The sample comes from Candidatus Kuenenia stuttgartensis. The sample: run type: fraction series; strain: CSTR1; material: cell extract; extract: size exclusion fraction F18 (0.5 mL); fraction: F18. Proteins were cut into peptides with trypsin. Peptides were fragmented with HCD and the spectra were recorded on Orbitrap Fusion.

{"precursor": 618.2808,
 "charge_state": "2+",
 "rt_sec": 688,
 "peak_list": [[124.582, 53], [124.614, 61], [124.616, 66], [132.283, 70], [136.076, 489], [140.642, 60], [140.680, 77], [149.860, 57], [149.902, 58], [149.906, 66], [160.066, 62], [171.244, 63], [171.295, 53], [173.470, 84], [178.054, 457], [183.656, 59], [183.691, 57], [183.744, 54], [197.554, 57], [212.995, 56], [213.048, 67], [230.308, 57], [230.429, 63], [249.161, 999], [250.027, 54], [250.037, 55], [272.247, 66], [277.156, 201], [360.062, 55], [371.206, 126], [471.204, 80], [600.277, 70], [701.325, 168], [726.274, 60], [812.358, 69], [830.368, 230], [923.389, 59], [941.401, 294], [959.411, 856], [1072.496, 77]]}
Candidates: {"YIEETNDHSK": 0.99}
Chemical formula: C52H78N14O21
Calculated monoisotopic mass: 1234.5466 Da
Mass error: +0.4 ppm
Ion assignments: 249.161 = a2; 959.411 = y8; 136.076 = imm Y; 941.401 = y8-H2O; 830.368 = y7; 277.156 = b2; 701.325 = y6; 371.206 = y3; 471.204 = y8-H2O++; 1072.496 = y9; 600.277 = y5; 812.358 = y7-H2O